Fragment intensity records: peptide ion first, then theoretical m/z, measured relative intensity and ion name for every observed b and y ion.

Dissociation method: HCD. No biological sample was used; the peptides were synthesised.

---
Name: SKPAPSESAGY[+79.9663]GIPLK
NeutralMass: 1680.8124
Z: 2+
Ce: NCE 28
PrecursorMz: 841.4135
x: [147.113,216.134,260.197,313.187,357.250,384.224,527.355,649.805,685.324,697.352,733.850,797.897,827.406,898.443,985.475,1114.518,1155.472,1201.550,1298.603,1325.577,1369.640,1466.693,1535.714]
intensity: [15,15,3,2,74,7,2,85,7,2,100,2,8,6,13,3,2,9,50,31,7,23,3]
ann: ["y1","b2","y2","b3","y3","b4","y5","y12++","y13++","b7","y14++","y15++","y7","y8","y9","y10","b11","y11","y12","b13","y13","y14","b15"]

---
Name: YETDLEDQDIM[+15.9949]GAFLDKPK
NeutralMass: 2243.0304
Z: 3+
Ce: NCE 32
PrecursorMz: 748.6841
x: [147.113,244.166,293.113,372.261,394.161,487.287,509.188,511.771,600.372,622.272,625.826,689.855,747.440,811.890,818.477,868.432,875.499,976.469,1022.534,1109.427,1135.618,1250.645]
intensity: [18,60,100,38,6,26,6,6,26,6,6,14,26,20,15,17,57,32,39,8,15,6]
ann: ["y1","y2","b2","y3","b3","y4","b4","y9++","y5","b5","y11++","y12++","y6","y14++","y7","y15++","y8","y17++","y9","b9","y10","y11"]

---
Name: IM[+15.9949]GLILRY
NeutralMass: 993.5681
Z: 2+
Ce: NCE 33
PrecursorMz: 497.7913
x: [182.081,261.127,282.679,318.148,338.182,431.232,441.249,451.266,564.350,677.434,734.456,881.491]
intensity: [19,10,1,12,6,3,4,16,24,8,100,14]
ann: ["y1","b2","y4++","b3","y2","b4","y7++","y3","y4","y5","y6","y7"]

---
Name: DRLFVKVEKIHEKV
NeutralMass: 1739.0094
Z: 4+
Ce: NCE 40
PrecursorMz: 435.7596
x: [118.086,246.181,256.645,272.135,375.224,385.219,429.763,441.756,494.285,512.283,532.288,625.367,631.356,683.404,753.462,759.451,882.504,987.562]
intensity: [25,22,5,47,9,63,6,9,8,24,100,10,37,5,7,24,14,4]
ann: ["y1","y2","y4++","b2","y3","b3","b7++","y7++","b8++","y4","b4","y5","b5","b11++","y6","b6","y7","b8"]

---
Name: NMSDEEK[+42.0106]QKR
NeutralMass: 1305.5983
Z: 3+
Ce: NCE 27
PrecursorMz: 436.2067
x: [175.119,246.091,301.193,303.214,365.714,430.235,431.272,487.749,531.265,596.785,601.378,730.421,859.463]
intensity: [4,5,2,2,5,13,3,37,100,14,4,4,3]
ann: ["y1","b2","y4++","y2","y5++","y6++","y3","y7++","y8++","y9++","y4","y5","y6"]

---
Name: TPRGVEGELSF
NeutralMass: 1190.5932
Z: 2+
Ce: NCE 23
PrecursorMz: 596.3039
x: [166.086,253.118,355.209,366.202,413.706,470.248,511.299,513.764,545.780,552.266,640.341,681.309,697.363,826.405,939.489,1026.521]
intensity: [27,87,2,12,13,40,6,64,1,3,12,2,4,52,100,28]
ann: ["y1","y2","b3","y3","b8++","b9++","b5","b10++","y10++","y5","b6","y6","b7","b8","b9","b10"]

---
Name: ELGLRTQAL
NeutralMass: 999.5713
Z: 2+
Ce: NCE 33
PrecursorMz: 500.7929
x: [132.102,203.139,243.134,285.174,300.155,331.198,335.698,399.727,413.239,435.246,569.341,588.346,670.388,701.430,758.452,798.447,869.484,871.536]
intensity: [100,28,19,12,18,2,7,4,26,7,75,17,53,7,100,83,9,5]
ann: ["y1","y2","b2","b5++","b3","y3","b6++","b7++","b4","b8++","b5","y5","b6","y6","y7","b7","b8","y8"]

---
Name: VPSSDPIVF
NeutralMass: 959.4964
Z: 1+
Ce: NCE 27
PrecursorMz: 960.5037
x: [197.128,265.155,284.160,371.193,475.292,486.219,583.272,590.318,696.356,795.425,861.435]
intensity: [5,9,4,4,53,87,9,4,100,81,19]
ann: ["b2","y2","b3","b4","y4","b5","b6","y5","b7","b8","y8"]

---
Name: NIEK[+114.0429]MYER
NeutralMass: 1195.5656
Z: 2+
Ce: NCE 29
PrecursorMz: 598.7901
x: [175.119,228.134,304.162,357.177,420.705,467.225,541.769,598.265,840.403,969.446,1082.530]
intensity: [11,19,8,6,4,21,21,37,35,100,5]
ann: ["y1","b2","y2","b3","y5++","y3","y7++","y4","y5","y6","y7"]

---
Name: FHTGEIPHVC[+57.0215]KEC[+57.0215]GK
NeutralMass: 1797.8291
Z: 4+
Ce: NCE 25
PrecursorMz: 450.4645
x: [147.113,204.134,285.135,286.627,339.825,364.165,372.176,386.182,391.170,409.871,436.217,440.704,443.204,460.225,471.892,493.208,505.575,509.234,551.261,551.582,557.760,572.246,614.302,621.302,678.824,685.330,707.334,781.333,880.402,1114.513]
intensity: [4,3,52,2,1,6,31,6,4,6,2,11,1,1,5,5,25,26,10,12,100,27,13,2,12,8,27,6,5,2]
ann: ["y1","y2","b2","b5++","y8+++","y3","y9+++","b3","y6++","y10+++","b11+++","y7++","b4","b8++","y12+++","y4","y13+++","y8++","y14+++","b14+++","y9++","b5","y10++","y5","y11++","b6","y12++","y6","y7","y9"]

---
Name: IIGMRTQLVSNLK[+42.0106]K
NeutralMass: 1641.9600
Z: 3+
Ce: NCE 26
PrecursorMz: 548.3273
x: [147.113,227.175,317.218,631.377,680.392,708.903,730.446,765.445,800.445,913.529]
intensity: [1,5,2,5,2,100,2,21,1,2]
ann: ["y1","b2","y2","y5","y11++","y12++","y6","y13++","b7","b8"]